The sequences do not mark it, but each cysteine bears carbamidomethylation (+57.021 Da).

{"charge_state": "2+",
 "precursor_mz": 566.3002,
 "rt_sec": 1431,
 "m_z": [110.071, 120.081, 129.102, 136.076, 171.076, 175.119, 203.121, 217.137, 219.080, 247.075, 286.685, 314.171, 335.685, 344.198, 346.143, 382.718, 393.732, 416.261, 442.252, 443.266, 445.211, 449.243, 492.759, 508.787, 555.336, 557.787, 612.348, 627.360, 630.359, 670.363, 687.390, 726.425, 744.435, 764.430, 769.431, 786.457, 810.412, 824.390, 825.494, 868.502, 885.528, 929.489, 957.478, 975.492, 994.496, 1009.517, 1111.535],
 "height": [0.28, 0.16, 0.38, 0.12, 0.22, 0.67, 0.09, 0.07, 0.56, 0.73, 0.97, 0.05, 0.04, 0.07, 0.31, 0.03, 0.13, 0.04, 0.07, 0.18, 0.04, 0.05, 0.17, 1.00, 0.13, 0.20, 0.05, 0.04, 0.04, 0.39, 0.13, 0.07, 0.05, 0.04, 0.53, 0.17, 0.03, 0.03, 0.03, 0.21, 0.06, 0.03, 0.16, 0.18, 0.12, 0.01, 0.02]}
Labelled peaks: 175.119 y1; 286.685 y4++; 687.390 y5; 344.198 y5++; 786.457 y6; 393.732 y6++; 885.528 y7; 443.266 y7++; 508.787 y8++; 247.075 b2; 346.143 b3; 445.211 b4; 957.478 b8; 442.252 y3-NH3; 555.336 y4-NH3; 670.363 y5-NH3; 335.685 y5-NH3++; 769.431 y6-NH3; 868.502 y7-NH3; 219.080 a2; 929.489 a8; 557.787 precursor-NH3++; 314.171 int VVD
Suggested sequence: DMVVDIQRR
Posterior probability: 99%
Alternatives: none in contention
PTMs: none
Chemical formula: C46H82N16O15S
Error: -0.7 ppm
Bonds covered: 6 of 8
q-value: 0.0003
Protein match: Nuclear migration protein nudC (NUDC, Q9Y266)
Residues: 197-205
Neutral mass: 1130.586 Da

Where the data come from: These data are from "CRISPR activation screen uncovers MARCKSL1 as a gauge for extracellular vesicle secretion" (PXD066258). The biological source of the sample is Homo sapiens. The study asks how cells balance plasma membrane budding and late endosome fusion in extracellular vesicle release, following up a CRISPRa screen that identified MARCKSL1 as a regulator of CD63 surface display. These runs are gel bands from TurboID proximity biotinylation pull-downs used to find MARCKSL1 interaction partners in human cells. The protease used was trypsin. The method of fragmentation was HCD.